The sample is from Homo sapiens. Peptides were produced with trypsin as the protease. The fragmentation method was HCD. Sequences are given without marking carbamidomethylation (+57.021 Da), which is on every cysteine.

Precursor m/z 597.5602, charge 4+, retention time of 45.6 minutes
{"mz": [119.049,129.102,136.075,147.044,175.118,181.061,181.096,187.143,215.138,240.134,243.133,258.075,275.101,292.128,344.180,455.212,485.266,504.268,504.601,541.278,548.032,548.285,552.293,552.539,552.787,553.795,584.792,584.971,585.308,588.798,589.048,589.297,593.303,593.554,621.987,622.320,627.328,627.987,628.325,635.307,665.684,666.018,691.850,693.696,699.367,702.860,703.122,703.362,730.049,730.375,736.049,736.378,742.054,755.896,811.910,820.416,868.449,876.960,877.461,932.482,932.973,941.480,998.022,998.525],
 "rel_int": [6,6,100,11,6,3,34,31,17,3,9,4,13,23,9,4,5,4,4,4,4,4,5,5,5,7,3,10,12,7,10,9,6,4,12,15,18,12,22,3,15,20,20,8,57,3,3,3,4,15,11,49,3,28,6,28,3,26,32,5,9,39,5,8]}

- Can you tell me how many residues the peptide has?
  18 residues in total.

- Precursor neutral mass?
  Applying (m/z − 1.00728) × 4 yields 2386.212 Da.

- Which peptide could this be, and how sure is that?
  YQTLELEKEFHFNRYLTR - confident

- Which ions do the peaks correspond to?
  {"Y immonium": 136.075, "y16³⁺": 699.367, "y14²⁺": 941.480, "y13²⁺ M+1": 877.461, "int TL-CO": 187.143, "y11²⁺": 755.896, "y12²⁺": 820.416, "y13²⁺": 876.960, "b2": 292.128, "y14³⁺ M+1": 628.325, "y15³⁺ M+1": 666.018, "y10²⁺": 691.850, "y9²⁺": 627.328, "int TL": 215.138, "y15³⁺": 665.684, "b6-H2O": 730.375, "b2-NH3": 275.101, "y14³⁺": 627.987, "y13³⁺ M+1": 585.308, "y13³⁺": 584.971, "y14-NH3²⁺": 932.973, "int LE": 243.133, "int TLE": 344.180, "y15²⁺ M+1": 998.525, "y8²⁺": 553.795, "y12-NH3²⁺": 811.910, "y1": 175.118, "prec-NH3⁴⁺": 593.303, "y15²⁺": 998.022, "y14-H2O²⁺": 932.482, "y7²⁺": 485.266, "y11³⁺ M+1": 504.601, "y11³⁺": 504.268, "prec-NH3⁴⁺ M+1": 593.554, "y13-NH3²⁺": 868.449, "y17³⁺": 742.054, "b5": 635.307}

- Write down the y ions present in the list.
  y1, y7, y8, y9, y10, y11, y12, y13, y14, y15, y16 and y17.